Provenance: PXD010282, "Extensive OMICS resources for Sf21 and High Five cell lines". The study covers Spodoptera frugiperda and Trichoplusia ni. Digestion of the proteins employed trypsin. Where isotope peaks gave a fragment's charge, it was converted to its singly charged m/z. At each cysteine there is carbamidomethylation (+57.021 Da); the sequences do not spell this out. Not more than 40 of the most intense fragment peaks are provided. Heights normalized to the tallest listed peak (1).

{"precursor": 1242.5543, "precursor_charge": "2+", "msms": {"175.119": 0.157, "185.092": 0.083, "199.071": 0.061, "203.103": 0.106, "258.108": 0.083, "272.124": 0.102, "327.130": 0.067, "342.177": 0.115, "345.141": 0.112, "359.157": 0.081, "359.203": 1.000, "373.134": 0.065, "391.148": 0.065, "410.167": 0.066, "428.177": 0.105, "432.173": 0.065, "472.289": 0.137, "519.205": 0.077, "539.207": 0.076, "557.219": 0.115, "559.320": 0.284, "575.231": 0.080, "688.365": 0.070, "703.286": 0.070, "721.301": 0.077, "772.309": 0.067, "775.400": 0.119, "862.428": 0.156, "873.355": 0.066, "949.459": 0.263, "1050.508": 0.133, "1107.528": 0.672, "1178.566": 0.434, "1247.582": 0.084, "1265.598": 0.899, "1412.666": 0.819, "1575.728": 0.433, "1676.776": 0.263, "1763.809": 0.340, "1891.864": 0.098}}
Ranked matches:
- TTSSSEQSTYFSAGTSSSESLPSR	0.99
Modified residues: none
Calculated mass: 2483.0936 Da
Intensity explained: 91%
Cleavages seen: 18 of 23
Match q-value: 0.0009
Order not shown by the fragments: S3-E6, P22-S23
Peak labels:
175.119,y1
359.203,y3
472.289,y4
559.320,y5
688.365,y6
775.400,y7
862.428,y8
949.459,y9
1050.508,y10
1107.528,y11
1178.566,y12
1265.598,y13
1412.666,y14
1575.728,y15
1676.776,y16
1763.809,y17
1891.864,y18
203.103,b2
721.301,b7
342.177,y3-NH3
1247.582,y13-H2O
185.092,b2-H2O
272.124,b3-H2O
359.157,b4-H2O
575.231,b6-H2O
703.286,b7-H2O
258.108,internal-EQ
327.130,internal-SEQ-H2O
345.141,internal-SEQ
391.148,internal-SSSE
432.173,internal-SSEQ